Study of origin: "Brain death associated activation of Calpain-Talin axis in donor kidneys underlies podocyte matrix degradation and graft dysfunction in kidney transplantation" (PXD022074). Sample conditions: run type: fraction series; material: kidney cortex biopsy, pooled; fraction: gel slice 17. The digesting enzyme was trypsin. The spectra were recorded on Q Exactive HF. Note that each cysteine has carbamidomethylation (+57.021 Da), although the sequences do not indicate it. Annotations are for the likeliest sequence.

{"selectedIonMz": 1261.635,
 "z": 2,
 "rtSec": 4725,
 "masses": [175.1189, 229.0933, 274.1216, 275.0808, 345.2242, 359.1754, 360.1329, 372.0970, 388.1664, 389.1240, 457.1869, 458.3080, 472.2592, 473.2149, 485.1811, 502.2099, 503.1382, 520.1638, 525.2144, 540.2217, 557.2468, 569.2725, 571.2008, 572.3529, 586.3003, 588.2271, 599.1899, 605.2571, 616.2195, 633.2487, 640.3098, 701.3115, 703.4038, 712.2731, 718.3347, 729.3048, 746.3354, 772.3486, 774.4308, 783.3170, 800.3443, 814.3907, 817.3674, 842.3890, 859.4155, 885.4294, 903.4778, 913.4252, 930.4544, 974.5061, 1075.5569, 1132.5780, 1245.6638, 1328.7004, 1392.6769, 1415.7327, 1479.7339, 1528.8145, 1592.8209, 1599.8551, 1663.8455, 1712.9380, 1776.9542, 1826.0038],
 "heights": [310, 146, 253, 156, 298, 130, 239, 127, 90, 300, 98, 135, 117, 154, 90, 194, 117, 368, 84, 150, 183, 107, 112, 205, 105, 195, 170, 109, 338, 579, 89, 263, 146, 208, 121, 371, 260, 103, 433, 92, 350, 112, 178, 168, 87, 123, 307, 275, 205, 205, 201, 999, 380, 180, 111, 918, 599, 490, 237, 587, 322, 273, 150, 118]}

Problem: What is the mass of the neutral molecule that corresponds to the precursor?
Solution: Take the m/z, subtract 1.00728, multiply what remains by 2, and you get 2521.255 Da.

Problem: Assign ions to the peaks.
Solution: y11 = 1132.58, y14-CH4SO = 1415.73, y14 = 1479.73, y16-CH4SO = 1599.86, b5 = 633.25, y15-CH4SO = 1528.81, y7 = 774.43, y12 = 1245.66, b6-NH3 = 729.30, internal-CNNM = 520.16, b5-NH3 = 616.22, y16 = 1663.85, y1 = 175.12, y8 = 903.48, internal-CNN = 389.12, y3 = 345.22, b8-NH3 = 913.43, y17-CH4SO = 1712.94, b6 = 746.34, b2 = 274.12, internal-NNM = 360.13, y15 = 1592.82, y9 = 974.51, y5 = 572.35, b8 = 930.45, y10 = 1075.56, b4 = 502.21, y13-CH4SO = 1328.70, b7-NH3 = 842.39, internal-CN = 275.08, internal-NNML = 473.21, y17 = 1776.95, internal-NN = 229.09, y4 = 458.31, internal-NML = 359.18, a6 = 718.33, internal-NMLL = 472.26, a5 = 605.26, b4-NH3 = 485.18, b3 = 388.17, b7 = 859.42

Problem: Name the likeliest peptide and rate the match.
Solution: ICNNMLLAISM[Oxidation]IGTAEAMNLGIR [0.99]